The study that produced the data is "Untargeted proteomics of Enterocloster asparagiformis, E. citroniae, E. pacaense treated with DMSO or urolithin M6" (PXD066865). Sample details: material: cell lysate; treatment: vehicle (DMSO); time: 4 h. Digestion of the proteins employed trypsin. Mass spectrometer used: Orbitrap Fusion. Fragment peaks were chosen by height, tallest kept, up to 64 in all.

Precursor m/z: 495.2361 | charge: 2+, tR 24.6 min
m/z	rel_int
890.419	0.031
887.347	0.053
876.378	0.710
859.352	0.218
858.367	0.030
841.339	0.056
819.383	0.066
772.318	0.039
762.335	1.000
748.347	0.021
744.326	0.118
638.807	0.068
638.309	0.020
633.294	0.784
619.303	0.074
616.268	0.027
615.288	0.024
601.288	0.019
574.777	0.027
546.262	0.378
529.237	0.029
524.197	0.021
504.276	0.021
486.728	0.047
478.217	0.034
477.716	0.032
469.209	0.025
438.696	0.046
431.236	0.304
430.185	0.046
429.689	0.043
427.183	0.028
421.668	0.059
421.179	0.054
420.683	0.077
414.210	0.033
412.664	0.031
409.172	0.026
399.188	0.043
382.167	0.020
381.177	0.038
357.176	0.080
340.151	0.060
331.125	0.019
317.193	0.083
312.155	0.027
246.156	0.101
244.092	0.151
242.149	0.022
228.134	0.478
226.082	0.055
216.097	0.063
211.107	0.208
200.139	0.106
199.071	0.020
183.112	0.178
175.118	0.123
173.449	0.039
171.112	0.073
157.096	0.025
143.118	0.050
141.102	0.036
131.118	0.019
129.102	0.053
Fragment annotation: 762.335: y7, 633.294: y6, 876.378: y8, 228.134: b2, 546.262: y5, 431.236: y4, 859.352: y8-NH3, 211.107: b2-NH3, 244.092: NE internal, 175.118: y1, 200.139: a2, 246.156: y2, 317.193: y3, 357.176: b3, 216.097: NE-CO internal, 340.151: b3-NH3, 226.082: NE-H2O internal, 438.696: y8++, 430.185: y8-NH3++, 429.689: y8-H2O++, 414.210: y4-NH3, 858.367: y8-H2O, 529.237: y5-NH3, 427.183: b4-NH3, 616.268: y6-NH3, 615.288: y6-H2O, 331.125: NES internal
Ranking:
1) INESDNAAR (prob. 99%)
Molecular formula: C38H64N14O17
Calculated monoisotopic mass: 988.4574 Da
Mass error: +0.3 ppm
Order not shown by the fragments: none